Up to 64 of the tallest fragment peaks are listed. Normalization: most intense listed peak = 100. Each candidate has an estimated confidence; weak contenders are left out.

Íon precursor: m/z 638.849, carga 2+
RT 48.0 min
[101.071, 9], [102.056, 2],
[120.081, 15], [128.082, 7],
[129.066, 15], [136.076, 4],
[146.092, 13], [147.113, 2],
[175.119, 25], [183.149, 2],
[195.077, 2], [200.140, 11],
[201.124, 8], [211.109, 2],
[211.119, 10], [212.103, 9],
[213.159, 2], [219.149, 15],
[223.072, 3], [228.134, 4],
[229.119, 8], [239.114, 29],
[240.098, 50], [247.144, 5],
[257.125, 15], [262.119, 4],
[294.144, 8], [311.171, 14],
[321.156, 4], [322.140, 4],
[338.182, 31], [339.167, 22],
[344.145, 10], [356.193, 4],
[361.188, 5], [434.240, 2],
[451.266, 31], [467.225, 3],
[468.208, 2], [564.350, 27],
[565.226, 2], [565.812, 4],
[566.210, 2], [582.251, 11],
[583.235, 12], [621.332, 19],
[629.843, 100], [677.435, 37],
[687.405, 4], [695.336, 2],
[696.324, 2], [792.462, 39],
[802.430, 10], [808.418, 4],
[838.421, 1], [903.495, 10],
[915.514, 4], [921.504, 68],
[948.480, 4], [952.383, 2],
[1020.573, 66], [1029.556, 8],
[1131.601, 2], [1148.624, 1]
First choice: QQVEDLLLYR
Match confidence: almost certain
Could also be: nothing close
Mods: none | Chemical formula: C57H93N15O18 | Matched intensity: 78% | Bond coverage: 9 of 9 | From protein: Heat shock protein (htpG, P74702) | Neutral mass: 1275.683 Da
Assigned peaks: 629.843 = parent-H2O++ | 921.504 = y7 | 1020.573 = y8 | 240.098 = b2-NH3 | 792.462 = y6 | 677.435 = y5 | 338.182 = y2 | 451.266 = y3 | 239.114 = b2-H2O | 564.350 = y4 | 175.119 = y1 | 339.167 = b3-NH3 | 257.125 = b2 | 583.235 = b5-NH3 | 200.140 = internal QV-CO | 582.251 = b5-H2O | 903.495 = y7-H2O | 344.145 = internal VED | 101.071 = a1 | 229.119 = internal VE | 201.124 = internal VE-CO | 565.812 = y9-H2O++ | 356.193 = b3 | 808.418 = b7-H2O | 321.156 = y2-NH3 | 136.076 = Y immonium | 228.134 = internal QV | 467.225 = b4-H2O | 468.208 = b4-NH3 | 696.324 = b6-NH3 | 695.336 = b6-H2O | 1131.601 = y9-NH3 | 434.240 = y3-NH3 | 102.056 = E immonium | 211.109 = internal VE-H2O | 1148.624 = y9

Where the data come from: Sample source (organism): Synechocystis sp. PCC 6803 substr. GT-I. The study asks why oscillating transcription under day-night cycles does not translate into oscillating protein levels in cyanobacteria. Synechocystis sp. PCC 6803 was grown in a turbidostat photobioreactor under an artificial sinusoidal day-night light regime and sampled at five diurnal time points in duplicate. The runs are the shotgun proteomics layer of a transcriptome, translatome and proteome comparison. The sample: strain: PCC 6803 substrain GT-I; material: cells; medium: BG-11; setting: turbidostat photobioreactor, artificial day-night light regime, 7% CO2. Proteins were cut into peptides with trypsin. MS instrument: Q Exactive HF | fragmentation: HCD.